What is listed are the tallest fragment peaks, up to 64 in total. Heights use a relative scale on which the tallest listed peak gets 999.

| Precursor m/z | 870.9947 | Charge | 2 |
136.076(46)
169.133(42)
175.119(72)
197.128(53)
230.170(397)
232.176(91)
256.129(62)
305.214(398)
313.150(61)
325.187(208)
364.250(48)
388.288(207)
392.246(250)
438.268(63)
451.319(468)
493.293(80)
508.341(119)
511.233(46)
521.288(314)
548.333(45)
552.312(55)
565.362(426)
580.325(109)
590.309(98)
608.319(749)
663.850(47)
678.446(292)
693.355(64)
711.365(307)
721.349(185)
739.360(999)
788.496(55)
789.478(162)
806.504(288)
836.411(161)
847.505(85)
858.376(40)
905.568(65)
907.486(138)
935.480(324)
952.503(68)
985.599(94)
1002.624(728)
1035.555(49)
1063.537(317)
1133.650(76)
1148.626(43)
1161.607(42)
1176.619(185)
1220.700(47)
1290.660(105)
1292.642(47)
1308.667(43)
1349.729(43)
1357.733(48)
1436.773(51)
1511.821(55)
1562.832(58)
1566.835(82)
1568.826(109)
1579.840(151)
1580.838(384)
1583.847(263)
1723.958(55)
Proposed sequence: (+304.21)-SESMPVQLNK(+304.21) (confident, 99%)
Molecular formula: C63[13C]14H131N15[15N]4O23S; Theoretical neutral mass: 1739.9737 Da; Mass error: +0.7 ppm; Explained intensity: 73%; Bonds covered: 9 of 9; Protein match: TBC1 domain family member 5 (Tbc1d5, Q80XQ2); Neutral mass: 1739.975 Da; Residues whose order the peaks leave open: none
Matched peaks: PV-CO internal (169.133), PV internal (197.128), cleaved tag (305.214), PVQ internal (325.187), a1 (364.250), b1 (392.246), PVQL internal (438.268), y1 (451.319), a2 (493.293), b2 (521.288), y2-NH3 (548.333), PVQLN internal (552.312), y2 (565.362), a3 (580.325), b3-H2O (590.309), b3 (608.319), y3 (678.446), a4 (711.365), b4-H2O (721.349), b4 (739.360), y4-H2O (788.496), y4-NH3 (789.478), y4 (806.504), b5 (836.411), y5 (905.568), a6 (907.486), b6 (935.480), y6-NH3 (985.599), y6 (1002.624), b7 (1063.537), a8 (1148.626), b8 (1176.619), y8 (1220.700), b9 (1290.660), y9 (1349.729)

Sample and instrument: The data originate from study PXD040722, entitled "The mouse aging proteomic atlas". Organism(s): Mus musculus. Experimental condition: strain: C57BL/6J; genotype: wild type; mixed in run: ages 6, 15, 24 and 30 months. The proteins underwent trypsin digestion. Run on Orbitrap Fusion Lumos.